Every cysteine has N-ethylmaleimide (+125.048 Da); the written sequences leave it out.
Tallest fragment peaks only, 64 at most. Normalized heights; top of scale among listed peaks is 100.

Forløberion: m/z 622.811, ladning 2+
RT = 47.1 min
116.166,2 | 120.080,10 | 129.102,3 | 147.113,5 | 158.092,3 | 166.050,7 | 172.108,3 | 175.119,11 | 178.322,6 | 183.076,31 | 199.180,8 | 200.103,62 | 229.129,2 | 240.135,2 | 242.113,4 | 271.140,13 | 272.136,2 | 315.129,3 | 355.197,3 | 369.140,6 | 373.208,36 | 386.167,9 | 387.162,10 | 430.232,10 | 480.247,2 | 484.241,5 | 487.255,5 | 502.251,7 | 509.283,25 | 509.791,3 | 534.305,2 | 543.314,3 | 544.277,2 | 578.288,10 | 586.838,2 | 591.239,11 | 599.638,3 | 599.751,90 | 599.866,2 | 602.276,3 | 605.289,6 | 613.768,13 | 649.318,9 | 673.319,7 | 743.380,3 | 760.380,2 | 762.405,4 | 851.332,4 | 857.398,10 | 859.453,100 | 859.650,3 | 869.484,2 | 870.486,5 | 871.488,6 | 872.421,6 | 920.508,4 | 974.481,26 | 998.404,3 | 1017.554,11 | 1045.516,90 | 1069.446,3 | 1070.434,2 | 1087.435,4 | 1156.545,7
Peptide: AQADPLFEPEK
ID confidence: secure, 99%
PTMs: none; Elemental formula: C56H85N13O19; Monoisotopic mass: 1243.6085 Da; From protein: Aminoimidazole ribonucleotide synthetase (FGENESH: predicted gene_5.449, A0A0K3CDP7); Observed mass: 1243.607 Da; Order not fixed by the main ion series: A1-Q2, P9-E10
Annotation: 147.113 = y1; 373.208 = y3; 502.251 = y4; 649.318 = y5; 762.405 = y6; 859.453 = y7; 430.232 = y7++; 974.481 = y8; 1045.516 = y9; 200.103 = b2; 271.140 = b3; 386.167 = b4; 743.380 = b7; 872.421 = b8; 129.102 = y1-H2O; 355.197 = y3-H2O; 484.241 = y4-H2O; 1156.545 = y10-NH3; 183.076 = b2-NH3; 369.140 = b4-NH3; 578.288 = b6-H2O; 172.108 = a2; 315.129 = internal QAD; 487.255 = internal PLFE; 120.080 = imm F

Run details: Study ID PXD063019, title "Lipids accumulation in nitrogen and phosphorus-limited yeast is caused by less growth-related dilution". The study covers Yarrowia lipolytica and Rhodotorula toruloides. Experimental condition: strain: IFO0880; material: cells; method: label-free data-dependent acquisition, Orbitrap Fusion Lumos. The peptides result from digestion with trypsin. The experiment used HCD for fragmentation.